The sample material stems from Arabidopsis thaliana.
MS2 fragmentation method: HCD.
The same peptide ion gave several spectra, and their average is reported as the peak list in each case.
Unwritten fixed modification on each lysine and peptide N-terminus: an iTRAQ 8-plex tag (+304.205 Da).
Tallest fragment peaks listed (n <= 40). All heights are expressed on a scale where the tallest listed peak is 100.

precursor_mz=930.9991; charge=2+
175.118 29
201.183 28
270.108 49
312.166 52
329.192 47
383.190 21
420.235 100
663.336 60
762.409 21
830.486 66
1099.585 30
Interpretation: DWGVPGDLFGALPGR
Match confidence: fairly confident, 90%
Modified residues: only the fixed ones
Formula: C79[13C]7H129N22[15N]O23
Monoisotopic mass: 1859.9837 Da
Intensity explained: 94%
Backbone bonds with an ion: 6 of 14
From protein: Peroxiredoxin Q, chloroplastic (PRXQ, Q9LU86)
Position in protein: 167-181
Protein's organism: Arabidopsis thaliana
Fragment annotation: 175.118 y1+, 270.108 internal PGD, 312.166 y3-NH3+, 329.192 y3+, 383.190 internal PGDL, 420.235 b1+, 663.336 b3+, 762.409 b4+, 830.486 y8+, 1099.585 y11+